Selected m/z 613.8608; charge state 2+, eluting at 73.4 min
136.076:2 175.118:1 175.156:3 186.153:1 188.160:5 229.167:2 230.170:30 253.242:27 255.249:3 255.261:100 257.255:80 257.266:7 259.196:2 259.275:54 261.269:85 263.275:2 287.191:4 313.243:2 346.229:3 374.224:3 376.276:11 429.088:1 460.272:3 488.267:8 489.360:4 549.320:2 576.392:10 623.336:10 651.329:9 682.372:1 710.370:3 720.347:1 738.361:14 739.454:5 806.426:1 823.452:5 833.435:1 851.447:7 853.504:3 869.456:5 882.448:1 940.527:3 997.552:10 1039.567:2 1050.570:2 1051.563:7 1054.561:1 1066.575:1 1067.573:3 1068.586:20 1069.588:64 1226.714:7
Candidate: (tmt)-GSNYSLK(tmt) - strong, 90%
Modifications: a TMT 6/10/11-plex tag on the N-terminus and a TMT 6/10/11-plex tag on K7 | Chemical formula: C49[13C]8H93N11[15N]2O16 | Error: -0.2 ppm | Matched intensity: 23% | Backbone bonds with an ion: 6 of 6 | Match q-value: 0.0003 | Residues whose order the peaks leave open: none
Fragment matches: 376.276 (y1); 489.360 (y2); 576.392 (y3); 739.454 (y4); 853.504 (y5); 940.527 (y6); 287.191 (b1); 374.224 (b2); 488.267 (b3); 651.329 (b4); 738.361 (b5); 851.447 (b6); 720.347 (b5-H2O); 833.435 (b6-H2O); 259.196 (a1); 346.229 (a2); 460.272 (a3); 623.336 (a4); 710.370 (a5); 823.452 (a6); 1226.714 (prec); 136.076 (imm(Y)); 230.170 (whole tag)

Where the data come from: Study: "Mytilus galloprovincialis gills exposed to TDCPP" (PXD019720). Source species: Mytilus galloprovincialis. Digestion was done with trypsin. The mass spectrometer used for acquisition was LTQ Orbitrap Elite.